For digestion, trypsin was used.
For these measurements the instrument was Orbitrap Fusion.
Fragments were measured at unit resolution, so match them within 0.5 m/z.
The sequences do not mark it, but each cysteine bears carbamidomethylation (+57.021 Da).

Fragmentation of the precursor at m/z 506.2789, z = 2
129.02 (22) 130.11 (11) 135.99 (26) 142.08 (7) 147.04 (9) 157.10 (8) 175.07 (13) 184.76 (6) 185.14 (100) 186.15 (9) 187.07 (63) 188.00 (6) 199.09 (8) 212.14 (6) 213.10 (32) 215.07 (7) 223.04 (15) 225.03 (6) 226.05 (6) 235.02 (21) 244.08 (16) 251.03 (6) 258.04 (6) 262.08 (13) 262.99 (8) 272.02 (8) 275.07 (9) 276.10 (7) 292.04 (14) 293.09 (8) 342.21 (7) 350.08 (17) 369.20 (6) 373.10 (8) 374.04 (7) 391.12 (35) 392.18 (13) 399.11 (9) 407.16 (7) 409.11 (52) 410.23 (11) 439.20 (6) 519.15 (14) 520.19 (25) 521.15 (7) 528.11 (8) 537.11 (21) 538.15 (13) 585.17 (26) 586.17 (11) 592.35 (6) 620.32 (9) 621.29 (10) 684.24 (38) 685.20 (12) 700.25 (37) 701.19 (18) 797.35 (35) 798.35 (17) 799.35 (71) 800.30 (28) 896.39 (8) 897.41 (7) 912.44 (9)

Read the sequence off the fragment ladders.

From precursor m/z 506.2789 and charge 2+, the neutral mass comes to 1010.543 Da.

y-ion series, C-terminus onward, starting at 19.018 (water plus a proton):
y1 147.04: +128.02 = K/Q
y2 262.08: +115.04 = D
y3 409.11: +147.03 = F
y4 537.11: +128.00 = K/Q
y5 700.25: +163.14 = Y
y6 799.35: +99.10 = V
y7 912.44: +113.09 = L/I
Taking the last y ion from MH+ leaves 99.11 = V

Peptide matched to the spectrum: VIVYQFDK, computed mass 1010.544 Da. Note that the steps do not separate L from I or K from Q.

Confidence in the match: 99%
Matched peaks: a2 (185.14), y6 (799.35), y3 (409.11), y5 (700.25), y3-H2O or y6-H2O++ (391.12), b2 (213.10), y6 isotope (800.30), Y immonium (135.99), y4-NH3 (520.19), y1-H2O (129.02), y4 (537.11), y5 isotope (701.19), y2-H2O (244.08), y4-H2O (519.15), y2 (262.08), y3 isotope (410.23), y1 (147.04), y7 (912.44), y4-NH3 isotope (521.15)